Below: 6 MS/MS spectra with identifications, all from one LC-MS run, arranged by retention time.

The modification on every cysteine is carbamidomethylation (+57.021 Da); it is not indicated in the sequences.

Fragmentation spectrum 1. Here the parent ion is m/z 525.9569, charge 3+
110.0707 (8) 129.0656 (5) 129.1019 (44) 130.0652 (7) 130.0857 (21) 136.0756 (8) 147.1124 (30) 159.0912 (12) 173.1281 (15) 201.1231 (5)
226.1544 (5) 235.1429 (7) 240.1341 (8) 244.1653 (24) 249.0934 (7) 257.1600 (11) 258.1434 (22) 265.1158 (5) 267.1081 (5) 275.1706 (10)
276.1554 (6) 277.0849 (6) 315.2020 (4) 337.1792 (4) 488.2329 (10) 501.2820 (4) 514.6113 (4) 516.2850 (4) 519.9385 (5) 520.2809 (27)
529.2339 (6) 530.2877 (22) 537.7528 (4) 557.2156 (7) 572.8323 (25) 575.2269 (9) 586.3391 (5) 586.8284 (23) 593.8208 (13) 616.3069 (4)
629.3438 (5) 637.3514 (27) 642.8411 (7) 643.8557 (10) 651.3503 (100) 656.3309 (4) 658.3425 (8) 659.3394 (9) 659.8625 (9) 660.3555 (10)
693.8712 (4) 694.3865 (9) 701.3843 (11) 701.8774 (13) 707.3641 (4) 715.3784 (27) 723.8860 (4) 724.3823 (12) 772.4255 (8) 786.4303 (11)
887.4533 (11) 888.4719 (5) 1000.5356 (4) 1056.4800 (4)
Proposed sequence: RSSWRVISSIEQK
ID confidence: 0.90
Monoisotopic mass: 1574.8529 Da | Precursor mass error: -2.5 ppm | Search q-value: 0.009 | Measured neutral mass: 1574.849 Da
Fragment matches: y1-18 at 129.1019; y1-17 at 130.0857; y1 at 147.1124; imm(W) at 159.0912; int. IS-28 at 173.1281; int. IS at 201.1231; y2-18 at 257.1600; y2-17 at 258.1434; y2 at 275.1706; b5^2 at 337.1792; precursor-17^3 at 520.2809; b9^2 at 530.2877; b10^2 at 586.8284; b11-17^2 at 642.8411; b11^2 at 651.3503; b5-17 at 656.3309; b12^2 at 715.3784; b6 at 772.4255; y7-18 at 786.4303

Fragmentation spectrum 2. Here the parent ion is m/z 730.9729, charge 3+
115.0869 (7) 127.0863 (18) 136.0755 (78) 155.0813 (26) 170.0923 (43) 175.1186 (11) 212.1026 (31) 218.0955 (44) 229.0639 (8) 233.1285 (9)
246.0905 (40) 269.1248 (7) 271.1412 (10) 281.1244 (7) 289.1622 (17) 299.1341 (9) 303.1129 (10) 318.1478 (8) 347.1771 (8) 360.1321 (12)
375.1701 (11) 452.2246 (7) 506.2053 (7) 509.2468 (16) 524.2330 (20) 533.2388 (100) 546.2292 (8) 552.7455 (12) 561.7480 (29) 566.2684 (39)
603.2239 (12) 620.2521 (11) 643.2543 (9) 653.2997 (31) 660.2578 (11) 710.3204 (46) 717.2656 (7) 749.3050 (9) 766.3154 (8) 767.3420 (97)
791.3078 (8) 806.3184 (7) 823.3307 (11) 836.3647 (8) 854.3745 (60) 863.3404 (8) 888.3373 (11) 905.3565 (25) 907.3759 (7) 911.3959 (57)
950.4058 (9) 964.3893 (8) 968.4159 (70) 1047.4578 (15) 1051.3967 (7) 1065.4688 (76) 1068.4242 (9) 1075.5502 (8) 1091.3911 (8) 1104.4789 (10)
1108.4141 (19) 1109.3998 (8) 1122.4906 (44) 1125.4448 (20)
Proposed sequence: NMGGPYGGGNYGPGGSGGSGGYGGR as its M+1 isotope
ID confidence: 0.90
Monoisotopic mass: 2188.8981 Da | Measured neutral mass: 2189.897 Da (M+1 peak)
Fragment matches: int. GP-28 at 127.0863; imm(Y) at 136.0755; int. GP at 155.0813; y1 at 175.1186; int. GGP at 212.1026; a2 at 218.0955; b2-17 at 229.0639; b2 at 246.0905; int. GPGG at 269.1248; y3 at 289.1622; int. PGGS at 299.1341; b3 at 303.1129; y7-18^2 at 318.1478; b4 at 360.1321; y9-18^2 at 375.1701; y4 at 452.2246; y5 at 509.2468; y13-18^2 at 524.2330; y13^2 at 533.2388; int. PYGGGN at 546.2292; y14-18^2 at 552.7455; y14^2 at 561.7480; y6 at 566.2684; b6-17 at 603.2239; b6 at 620.2521; y7 at 653.2997; y8 at 710.3204; b8-17 at 717.2656; y9 at 767.3420; b9 at 791.3078; y10-18 at 836.3647; y10 at 854.3745; b10-17 at 888.3373; b10 at 905.3565; y21-17^2 at 907.3759; y11 at 911.3959; y12-18 at 950.4058; y12 at 968.4159; y13-18 at 1047.4578; b11-17 at 1051.3967; y13 at 1065.4688; b11 at 1068.4242; y14-18 at 1104.4789; b12-17 at 1108.4141; y14 at 1122.4906; b12 at 1125.4448

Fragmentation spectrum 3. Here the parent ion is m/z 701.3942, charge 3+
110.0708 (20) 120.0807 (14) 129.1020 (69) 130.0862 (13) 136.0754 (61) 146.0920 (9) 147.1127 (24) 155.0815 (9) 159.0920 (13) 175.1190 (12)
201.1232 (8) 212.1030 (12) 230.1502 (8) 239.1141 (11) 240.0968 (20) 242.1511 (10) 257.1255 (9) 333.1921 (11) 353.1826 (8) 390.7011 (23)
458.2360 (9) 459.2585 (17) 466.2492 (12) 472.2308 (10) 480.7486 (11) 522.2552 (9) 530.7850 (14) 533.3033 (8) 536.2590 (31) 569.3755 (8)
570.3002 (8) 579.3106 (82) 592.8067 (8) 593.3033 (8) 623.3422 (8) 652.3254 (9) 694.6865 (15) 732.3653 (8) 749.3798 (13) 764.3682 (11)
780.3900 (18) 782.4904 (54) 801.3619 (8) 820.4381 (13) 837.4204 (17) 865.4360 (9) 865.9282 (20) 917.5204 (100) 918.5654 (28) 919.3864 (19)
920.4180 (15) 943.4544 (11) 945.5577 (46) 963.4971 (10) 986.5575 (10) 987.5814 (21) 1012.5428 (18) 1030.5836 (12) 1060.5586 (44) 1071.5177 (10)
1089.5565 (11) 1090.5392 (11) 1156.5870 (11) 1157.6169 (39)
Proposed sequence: RVLVTVNYPPTITDVTSAR
ID confidence: 0.99
Monoisotopic mass: 2101.1532 Da | Precursor mass error: +3.6 ppm | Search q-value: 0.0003 | Measured neutral mass: 2101.161 Da
Fragment matches: b2-17^2 at 120.0807; imm(Y) at 136.0754; y1 at 175.1190; y3 at 333.1921; y10^2 at 530.7850; y5 at 533.3033; b5 at 569.3755; y11-18^2 at 570.3002; y11^2 at 579.3106; y12-17^2 at 652.3254; y7 at 749.3798; b7 at 782.4904; b8 at 945.5577; y9 at 963.4971; y10 at 1060.5586; y11 at 1157.6169

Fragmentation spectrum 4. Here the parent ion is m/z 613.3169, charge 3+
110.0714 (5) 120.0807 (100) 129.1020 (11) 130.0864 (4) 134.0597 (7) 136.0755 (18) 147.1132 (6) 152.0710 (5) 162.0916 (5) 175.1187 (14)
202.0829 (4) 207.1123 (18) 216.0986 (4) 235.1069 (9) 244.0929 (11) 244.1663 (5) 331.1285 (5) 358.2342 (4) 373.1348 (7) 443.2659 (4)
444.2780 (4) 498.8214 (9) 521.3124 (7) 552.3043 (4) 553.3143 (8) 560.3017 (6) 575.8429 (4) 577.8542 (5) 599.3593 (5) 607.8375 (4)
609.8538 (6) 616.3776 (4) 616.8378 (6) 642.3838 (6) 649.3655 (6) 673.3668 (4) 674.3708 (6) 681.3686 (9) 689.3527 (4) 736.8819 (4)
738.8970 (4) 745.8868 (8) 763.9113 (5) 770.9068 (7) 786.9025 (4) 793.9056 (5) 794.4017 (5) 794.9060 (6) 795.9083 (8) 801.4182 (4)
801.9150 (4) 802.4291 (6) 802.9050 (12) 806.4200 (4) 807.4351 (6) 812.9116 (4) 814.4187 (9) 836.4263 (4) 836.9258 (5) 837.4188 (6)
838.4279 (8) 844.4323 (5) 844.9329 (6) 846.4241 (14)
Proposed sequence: YTPEEIAM[Oxidation]ATVTALRR
ID confidence: 0.85
Other contenders: another sequence or form, 0.15
Monoisotopic mass: 1836.9404 Da | Precursor mass error: -6.3 ppm | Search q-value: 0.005 | Measured neutral mass: 1836.929 Da
Fragment matches: imm(Y) at 136.0755; y1 at 175.1187; y6^2 at 358.2342; y8^2 at 444.2780; y10-64^2 at 521.3124; y10^2 at 553.3143; y11-64^2 at 577.8542; y5-17 at 599.3593; y11^2 at 609.8538; y5 at 616.3776; y12^2 at 674.3708; y13^2 at 738.8970

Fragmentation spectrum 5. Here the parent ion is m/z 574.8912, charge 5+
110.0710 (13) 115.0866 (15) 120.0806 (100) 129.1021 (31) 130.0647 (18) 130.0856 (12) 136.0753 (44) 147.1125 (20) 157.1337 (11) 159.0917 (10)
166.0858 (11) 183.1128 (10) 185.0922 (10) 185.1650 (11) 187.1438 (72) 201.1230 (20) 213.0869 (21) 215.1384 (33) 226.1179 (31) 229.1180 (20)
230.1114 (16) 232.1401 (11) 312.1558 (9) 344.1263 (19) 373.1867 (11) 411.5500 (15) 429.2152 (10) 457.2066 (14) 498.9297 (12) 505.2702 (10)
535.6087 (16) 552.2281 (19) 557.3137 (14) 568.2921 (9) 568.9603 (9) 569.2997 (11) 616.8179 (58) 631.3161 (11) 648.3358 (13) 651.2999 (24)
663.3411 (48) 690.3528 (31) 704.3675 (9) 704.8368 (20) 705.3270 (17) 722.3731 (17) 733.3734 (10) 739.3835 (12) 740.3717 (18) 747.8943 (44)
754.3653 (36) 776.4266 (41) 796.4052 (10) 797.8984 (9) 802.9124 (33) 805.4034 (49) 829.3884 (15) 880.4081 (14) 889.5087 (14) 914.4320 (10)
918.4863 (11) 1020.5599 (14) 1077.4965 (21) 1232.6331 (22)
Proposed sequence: GHNGWVTQIATTPQFPDMILSASRDK
ID confidence: 0.99
Monoisotopic mass: 2869.4181 Da | Precursor mass error: +0.5 ppm | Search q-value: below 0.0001 | Measured neutral mass: 2869.420 Da
Fragment matches: imm(H) at 110.0710; imm(F) at 120.0806; y1-18 at 129.1021; y1-17 at 130.0856; y1 at 147.1125; imm(W) at 159.0917; int. PDM at 344.1263; int. PQF at 373.1867; y11^3 at 411.5500; y4 at 505.2702; y14^3 at 535.6087; b5 at 552.2281; y10^2 at 568.2921; y11^2 at 616.8179; b6 at 651.2999; y6 at 663.3411; y12^2 at 690.3528; y7 at 776.4266; y14^2 at 802.9124; b8 at 880.4081; y8 at 889.5087; y9 at 1020.5599; y11 at 1232.6331

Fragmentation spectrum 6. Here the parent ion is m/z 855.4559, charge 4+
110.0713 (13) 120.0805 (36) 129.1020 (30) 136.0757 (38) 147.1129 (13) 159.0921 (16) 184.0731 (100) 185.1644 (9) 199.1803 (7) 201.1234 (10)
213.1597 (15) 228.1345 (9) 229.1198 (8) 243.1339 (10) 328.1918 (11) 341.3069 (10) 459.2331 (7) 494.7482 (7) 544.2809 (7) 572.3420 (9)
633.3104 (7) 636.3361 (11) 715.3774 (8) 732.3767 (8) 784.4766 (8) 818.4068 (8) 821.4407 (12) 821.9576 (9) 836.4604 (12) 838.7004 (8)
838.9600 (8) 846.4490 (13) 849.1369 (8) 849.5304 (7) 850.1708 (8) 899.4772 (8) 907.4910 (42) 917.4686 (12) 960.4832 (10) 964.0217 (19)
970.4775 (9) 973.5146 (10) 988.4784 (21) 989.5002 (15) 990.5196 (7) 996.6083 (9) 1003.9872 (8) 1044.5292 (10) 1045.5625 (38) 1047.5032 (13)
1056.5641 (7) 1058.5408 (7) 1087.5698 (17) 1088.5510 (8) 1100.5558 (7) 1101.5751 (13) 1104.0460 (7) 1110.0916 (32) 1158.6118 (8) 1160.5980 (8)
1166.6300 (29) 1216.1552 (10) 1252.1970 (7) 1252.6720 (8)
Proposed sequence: VGAGAPVYMAAVLEYLTAEILELAGNAARDNKK
ID confidence: 0.90
Monoisotopic mass: 3417.7966 Da | Precursor mass error: -0.6 ppm | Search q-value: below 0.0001 | Measured neutral mass: 3417.794 Da
Fragment matches: a2 at 129.1020; imm(Y) at 136.0757; y1 at 147.1129; int. VL-28 at 185.1644; int. VL at 213.1597; b3 at 228.1345; int. LE at 243.1339; int. PVYMAA at 633.3104; b8 at 715.3774; y15^2 at 821.4407; y8-17 at 899.4772; y17^2 at 907.4910; b10 at 917.4686; y18^2 at 964.0217; b11-18 at 970.4775; y9 at 973.5146; b11 at 988.4784; y19^2 at 1045.5625; b12 at 1087.5698; y20-17^2 at 1101.5751; y20^2 at 1110.0916; y21^2 at 1166.6300; y22^2 at 1216.1552

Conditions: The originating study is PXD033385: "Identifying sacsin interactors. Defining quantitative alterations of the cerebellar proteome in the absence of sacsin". The study's record names Homo sapiens and Mus musculus. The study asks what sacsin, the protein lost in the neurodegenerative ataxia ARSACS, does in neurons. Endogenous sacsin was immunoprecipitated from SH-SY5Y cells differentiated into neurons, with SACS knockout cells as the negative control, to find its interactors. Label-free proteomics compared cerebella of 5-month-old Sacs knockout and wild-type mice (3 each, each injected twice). Recorded for this sample: strain: C57BL/6; material: cerebellum; genotype: wild type; extract: whole tissue lysate (8 M urea); method: Orbitrap Exploris 480. Protease: trypsin. Fragmentation used: HCD.